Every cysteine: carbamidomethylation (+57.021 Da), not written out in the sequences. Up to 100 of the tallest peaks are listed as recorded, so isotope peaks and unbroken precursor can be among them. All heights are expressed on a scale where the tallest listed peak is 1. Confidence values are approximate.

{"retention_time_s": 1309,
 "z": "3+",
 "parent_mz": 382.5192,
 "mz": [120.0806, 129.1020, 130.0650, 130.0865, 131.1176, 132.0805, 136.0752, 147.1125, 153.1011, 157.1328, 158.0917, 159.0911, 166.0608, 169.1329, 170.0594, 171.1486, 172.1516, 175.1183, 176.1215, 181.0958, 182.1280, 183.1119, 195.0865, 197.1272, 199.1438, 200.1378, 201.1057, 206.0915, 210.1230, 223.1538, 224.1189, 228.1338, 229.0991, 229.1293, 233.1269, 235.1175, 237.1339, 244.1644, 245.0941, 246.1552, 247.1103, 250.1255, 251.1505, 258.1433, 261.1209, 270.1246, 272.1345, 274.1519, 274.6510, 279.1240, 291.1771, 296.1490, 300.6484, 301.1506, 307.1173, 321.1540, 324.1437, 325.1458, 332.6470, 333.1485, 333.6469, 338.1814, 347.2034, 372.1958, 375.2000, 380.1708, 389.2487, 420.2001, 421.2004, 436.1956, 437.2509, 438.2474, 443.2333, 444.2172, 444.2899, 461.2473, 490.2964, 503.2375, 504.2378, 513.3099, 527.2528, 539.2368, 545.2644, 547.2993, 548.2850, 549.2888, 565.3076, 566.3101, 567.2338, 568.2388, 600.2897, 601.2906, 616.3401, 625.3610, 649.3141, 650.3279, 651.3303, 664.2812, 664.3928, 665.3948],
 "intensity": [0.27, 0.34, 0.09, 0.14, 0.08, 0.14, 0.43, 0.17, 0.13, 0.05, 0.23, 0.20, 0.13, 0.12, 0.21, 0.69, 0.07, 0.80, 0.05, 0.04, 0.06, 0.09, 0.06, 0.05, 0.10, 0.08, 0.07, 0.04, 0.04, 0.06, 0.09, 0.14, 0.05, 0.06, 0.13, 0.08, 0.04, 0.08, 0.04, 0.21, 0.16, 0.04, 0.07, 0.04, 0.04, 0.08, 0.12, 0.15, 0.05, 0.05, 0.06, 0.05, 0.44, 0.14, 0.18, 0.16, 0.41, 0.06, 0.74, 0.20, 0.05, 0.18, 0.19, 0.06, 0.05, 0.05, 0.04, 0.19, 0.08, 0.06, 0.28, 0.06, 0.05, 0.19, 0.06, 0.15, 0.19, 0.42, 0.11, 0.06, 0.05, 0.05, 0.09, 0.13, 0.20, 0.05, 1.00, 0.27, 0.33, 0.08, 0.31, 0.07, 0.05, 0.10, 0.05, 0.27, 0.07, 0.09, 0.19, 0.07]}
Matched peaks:
- y1, 175.1183
- imm(Y), 136.0752
- b2, 324.1437
- y1-NH3, 158.0917
- y2, 246.1552
- imm(W), 159.0911
- y3, 347.2034
- y4-NH3, 444.2172
- y4, 461.2473
- y5-NH3, 545.2644
- b2 M+1, 325.1458
- y2-NH3, 229.1293
- y4-H2O, 443.2333
- y1 M+1, 176.1215
- a2, 296.1490
Rank 1: WHPYTNTAR - near certain, 99%
PTMs: none | Elemental formula: C52H72N16O14 | Share of listed intensity explained: 21% | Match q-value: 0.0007 | Precursor neutral mass: 1144.536 Da | Residues the ladder does not order: W1-H2, P3-T5

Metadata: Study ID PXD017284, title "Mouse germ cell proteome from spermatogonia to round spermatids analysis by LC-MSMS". The sample was prepared from Mus musculus. Sample conditions: material: male germ cells; fraction: fraction 4. Peptides were produced with trypsin as the protease. Setup: Q Exactive HF, HCD.